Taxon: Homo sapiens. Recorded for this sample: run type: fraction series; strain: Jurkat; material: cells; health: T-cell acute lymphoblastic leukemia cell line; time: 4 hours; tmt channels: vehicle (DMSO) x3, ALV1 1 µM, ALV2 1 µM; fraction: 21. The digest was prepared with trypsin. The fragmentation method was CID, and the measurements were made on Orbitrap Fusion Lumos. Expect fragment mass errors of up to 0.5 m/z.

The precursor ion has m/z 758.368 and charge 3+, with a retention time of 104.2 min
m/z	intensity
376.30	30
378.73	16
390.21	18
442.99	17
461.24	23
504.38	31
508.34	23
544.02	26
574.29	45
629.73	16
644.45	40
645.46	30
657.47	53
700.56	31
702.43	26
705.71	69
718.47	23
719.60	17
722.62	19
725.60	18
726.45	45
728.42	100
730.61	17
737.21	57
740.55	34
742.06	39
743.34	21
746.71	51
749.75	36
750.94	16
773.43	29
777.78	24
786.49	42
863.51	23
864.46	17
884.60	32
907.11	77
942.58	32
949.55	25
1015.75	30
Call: [+229.1629]-ENALVQMADGNQAQLAM[+15.9949]SH - 99%
Mods: a TMT 6/10/11-plex tag on the N-terminus and oxidation on M17
Formula: C90[13C]4H154N27[15N]O33S2
Calculated monoisotopic mass: 2272.0779 Da
Share of listed intensity explained: 37%
Bonds covered: 9 of 18
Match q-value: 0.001
Species: Homo sapiens
Measured neutral mass: 2272.082 Da
Order taken from the database: E1-L4, V5-Q6, M7-A8, D9-G10, N11-Q12, M17-H19
What each peak is: 907.11 b15++; 657.47 b4; 574.29 y5; 786.49 b13++; 742.06 b12-H2O++; 942.58 b16++; 884.60 b6; 773.43 y7; 702.43 y6; 544.02 b8++; 461.24 y4; 508.34 y9++; 390.21 y3; 629.73 y12++ or b10++